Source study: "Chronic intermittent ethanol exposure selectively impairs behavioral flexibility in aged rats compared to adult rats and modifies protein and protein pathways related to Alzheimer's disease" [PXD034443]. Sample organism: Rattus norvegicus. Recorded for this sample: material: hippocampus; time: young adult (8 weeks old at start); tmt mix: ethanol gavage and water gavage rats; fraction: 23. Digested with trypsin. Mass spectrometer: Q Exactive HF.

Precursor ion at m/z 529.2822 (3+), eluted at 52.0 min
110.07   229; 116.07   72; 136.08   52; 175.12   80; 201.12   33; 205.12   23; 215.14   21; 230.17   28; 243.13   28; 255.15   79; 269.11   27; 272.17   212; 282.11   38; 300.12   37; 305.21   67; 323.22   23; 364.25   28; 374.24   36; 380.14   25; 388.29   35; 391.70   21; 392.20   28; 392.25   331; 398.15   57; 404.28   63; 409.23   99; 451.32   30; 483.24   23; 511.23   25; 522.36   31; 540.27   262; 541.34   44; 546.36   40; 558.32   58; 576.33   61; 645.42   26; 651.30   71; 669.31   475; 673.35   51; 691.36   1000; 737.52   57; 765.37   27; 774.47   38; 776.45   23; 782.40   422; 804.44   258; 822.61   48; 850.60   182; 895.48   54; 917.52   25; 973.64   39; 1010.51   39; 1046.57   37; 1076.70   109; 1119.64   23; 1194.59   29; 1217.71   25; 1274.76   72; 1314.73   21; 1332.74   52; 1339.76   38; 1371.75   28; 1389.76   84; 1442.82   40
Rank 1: [TMTpro]-SPSDILEMHPR - high, 99%
PTMs: a TMTpro tag on the N-terminus
Theoretical neutral mass: 1584.8255 Da
Error: -0.4 ppm
Bonds covered: 9 of 10
From protein: Selenoprotein I (Selenoi, B4F7D7)
Species: Rattus norvegicus
Neutral mass: 1584.825 Da
Peak labels:
175.12: y1
272.17: y2
409.23: y3
205.12: y3^2
540.27: y4
669.31: y5
782.40: y6
391.70: y6^2
895.48: y7
1010.51: y8
1194.59: y10
392.25: b1
576.33: b3
691.36: b4
804.44: b5
917.52: b6
1046.57: b7
255.15: y2-NH3
392.20: y3-NH3
651.30: y5-H2O
765.37: y6-NH3
558.32: b3-H2O
673.35: b4-H2O
364.25: a1
776.45: a5
215.14: internal-LE-CO
243.13: internal-LE
269.11: internal-MH
282.11: internal-PSD-H2O
300.12: internal-PSD
380.14: internal-EMH-H2O
398.15: internal-EMH
511.23: internal-LEMH
110.07: immonium H
305.21: cleaved tag